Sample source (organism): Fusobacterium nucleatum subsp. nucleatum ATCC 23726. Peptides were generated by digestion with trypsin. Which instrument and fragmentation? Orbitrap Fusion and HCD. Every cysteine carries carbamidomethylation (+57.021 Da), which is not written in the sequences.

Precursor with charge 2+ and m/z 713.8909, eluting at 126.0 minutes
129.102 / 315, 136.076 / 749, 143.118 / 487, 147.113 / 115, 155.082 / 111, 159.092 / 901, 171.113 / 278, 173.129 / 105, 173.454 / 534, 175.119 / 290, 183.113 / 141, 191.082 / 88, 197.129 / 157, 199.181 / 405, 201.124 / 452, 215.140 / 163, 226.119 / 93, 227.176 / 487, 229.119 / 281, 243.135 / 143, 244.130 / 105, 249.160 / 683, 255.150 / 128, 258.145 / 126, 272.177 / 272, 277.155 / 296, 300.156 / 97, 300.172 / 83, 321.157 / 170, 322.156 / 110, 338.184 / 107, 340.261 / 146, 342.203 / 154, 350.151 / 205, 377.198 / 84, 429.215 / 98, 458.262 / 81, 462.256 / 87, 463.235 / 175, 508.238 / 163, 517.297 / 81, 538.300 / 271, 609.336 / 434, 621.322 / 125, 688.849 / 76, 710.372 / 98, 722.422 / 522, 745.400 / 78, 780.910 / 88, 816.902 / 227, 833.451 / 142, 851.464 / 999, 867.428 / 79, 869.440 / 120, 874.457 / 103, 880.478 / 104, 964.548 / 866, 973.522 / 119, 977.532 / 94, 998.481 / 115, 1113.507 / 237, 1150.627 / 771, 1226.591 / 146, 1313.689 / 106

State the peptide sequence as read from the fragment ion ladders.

The precursor m/z of 713.8909 at charge 2+ translates to a neutral mass of 1425.767 Da.

Series: y; read from: C-terminus; start: water plus a proton (19.018):
y1 175.119: +156.101 = R
y2 338.184: +163.065 = Y
y4 538.300: +200.116 = a gap that could be L/I + S, or T + V
y5 609.336: +71.036 = A
y6 722.422: +113.086 = L/I
y7 851.464: +129.042 = E
y8 964.548: +113.084 = L/I
y9 1150.627: +186.079 = W
y10 1313.689: +163.062 = Y
Subtract the last y ion from the whole peptide (MH+): 113.09 = L/I

The b ions, taken from the N-terminus, build up from a proton (1.007):
b2 277.155: +276.148 = a gap that could be L/I + Y
b3 463.235: +186.080 = W

Result: LYWLELA[200.116]YR, incomplete where a mass is shown. Mass does not tell L from I, so L stands for either.

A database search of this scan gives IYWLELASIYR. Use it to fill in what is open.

200.116 = SI (calculated 200.116)
Total: 1425.766 Da calculated, 1425.767 Da from the precursor.

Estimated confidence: 99%
Fragment ions: 175.119 (y1), 338.184 (y2), 538.300 (y4), 609.336 (y5), 722.422 (y6), 851.464 (y7), 964.548 (y8), 1150.627 (y9), 1313.689 (y10), 277.155 (b2), 463.235 (b3), 321.157 (y2-NH3), 833.451 (y7-H2O), 249.160 (a2), 173.129 (internal SI-CO), 183.113 (internal SI-H2O), 201.124 (internal SI), 215.140 (internal LE-CO), 243.135 (internal LE), 272.177 (internal WL-CO), 300.172 (internal WL), 322.156 (internal YW-CO), 350.151 (internal YW), 429.215 (internal WLE), 136.076 (Y immonium), 159.092 (W immonium)
Apparently also in the isolation window: ILLLVEEVGELAK, charge 2, m/z 713.43; its peaks: 147.113 (y1), 227.176 (b2), 340.261 (b3), 517.297 (y5), 874.457 (y8), 973.522 (y9)